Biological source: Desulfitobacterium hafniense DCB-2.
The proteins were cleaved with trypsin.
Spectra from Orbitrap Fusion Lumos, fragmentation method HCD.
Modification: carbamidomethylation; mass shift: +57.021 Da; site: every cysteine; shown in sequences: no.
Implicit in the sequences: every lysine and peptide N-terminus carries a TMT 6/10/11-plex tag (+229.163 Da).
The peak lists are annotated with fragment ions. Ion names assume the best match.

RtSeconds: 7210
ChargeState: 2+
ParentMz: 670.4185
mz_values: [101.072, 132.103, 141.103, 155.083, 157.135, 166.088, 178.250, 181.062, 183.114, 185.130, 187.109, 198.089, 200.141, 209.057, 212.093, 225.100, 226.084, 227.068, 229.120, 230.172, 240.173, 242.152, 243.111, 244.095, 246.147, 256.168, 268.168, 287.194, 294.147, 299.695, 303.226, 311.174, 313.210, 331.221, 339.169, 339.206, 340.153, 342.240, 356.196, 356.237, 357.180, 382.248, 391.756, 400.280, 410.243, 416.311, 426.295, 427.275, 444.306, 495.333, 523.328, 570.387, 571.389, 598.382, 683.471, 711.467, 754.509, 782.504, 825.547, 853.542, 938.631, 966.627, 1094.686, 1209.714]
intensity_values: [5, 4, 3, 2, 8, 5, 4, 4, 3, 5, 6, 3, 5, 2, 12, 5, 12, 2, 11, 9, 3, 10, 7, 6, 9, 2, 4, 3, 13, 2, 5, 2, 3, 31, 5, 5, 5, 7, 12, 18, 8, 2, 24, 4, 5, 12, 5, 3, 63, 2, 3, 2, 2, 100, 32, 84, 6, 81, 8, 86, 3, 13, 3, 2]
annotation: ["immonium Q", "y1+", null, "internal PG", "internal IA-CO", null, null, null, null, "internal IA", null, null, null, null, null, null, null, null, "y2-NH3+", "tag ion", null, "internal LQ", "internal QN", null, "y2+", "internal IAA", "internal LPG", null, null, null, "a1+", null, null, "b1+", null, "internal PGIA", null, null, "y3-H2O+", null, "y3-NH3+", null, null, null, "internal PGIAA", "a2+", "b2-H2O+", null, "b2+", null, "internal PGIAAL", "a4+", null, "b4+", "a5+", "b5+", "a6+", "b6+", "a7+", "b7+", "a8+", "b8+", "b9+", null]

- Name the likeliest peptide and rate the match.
  TLPGIAALQNI, 0.99

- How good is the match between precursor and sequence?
  Theoretical m/z 670.4110; mass error +11.2 ppm.

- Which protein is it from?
  Phosphoglycerate kinase (pgk, B8FXW2), residues 385 to 395.

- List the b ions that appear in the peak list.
  b1, b2, b4, b5, b6, b7, b8 and b9.